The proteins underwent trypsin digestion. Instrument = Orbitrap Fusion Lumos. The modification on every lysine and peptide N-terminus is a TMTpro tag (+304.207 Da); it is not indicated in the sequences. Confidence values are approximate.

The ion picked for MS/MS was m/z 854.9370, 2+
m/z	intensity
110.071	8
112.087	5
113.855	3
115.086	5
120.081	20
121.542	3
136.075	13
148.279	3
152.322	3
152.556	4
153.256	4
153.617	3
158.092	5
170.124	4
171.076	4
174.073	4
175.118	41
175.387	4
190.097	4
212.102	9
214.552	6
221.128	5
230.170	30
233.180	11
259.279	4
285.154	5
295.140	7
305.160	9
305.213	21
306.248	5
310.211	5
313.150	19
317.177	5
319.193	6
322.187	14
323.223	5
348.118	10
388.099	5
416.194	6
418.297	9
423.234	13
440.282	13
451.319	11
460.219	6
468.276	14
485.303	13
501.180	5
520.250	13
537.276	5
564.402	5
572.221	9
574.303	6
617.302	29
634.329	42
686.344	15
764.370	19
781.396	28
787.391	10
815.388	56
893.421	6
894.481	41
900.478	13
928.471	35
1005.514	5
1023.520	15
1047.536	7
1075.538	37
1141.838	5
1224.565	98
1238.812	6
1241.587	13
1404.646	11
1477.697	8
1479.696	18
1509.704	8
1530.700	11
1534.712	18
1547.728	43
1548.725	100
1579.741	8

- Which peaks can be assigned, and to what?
  y1 175.118
y2 322.187
y3 423.234
y4 537.276
y5 634.329
y6 781.396
y7 894.481
y8 1023.520
y9 1241.587
b1 468.276
b2 686.344
b3 815.388
b4 928.471
b5 1075.538
y1-NH3 158.092
y2-NH3 305.160
y4-NH3 520.250
y5-NH3 617.302
y6-NH3 764.370
y8-H2O 1005.514
y9-NH3 1224.565
a1 440.282
a3 787.391
a4 900.478
internal PN 212.102
internal PNT-H2O 295.140
internal PNT 313.150
internal W(diox)E 348.118
internal FPNT 460.219
R-NH3 immonium 112.087
F immonium 120.081
Y immonium 136.075
cleaved tag 305.213

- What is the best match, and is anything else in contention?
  {"YW(diox)EIFPNTFR": "fairly confident, 90%"}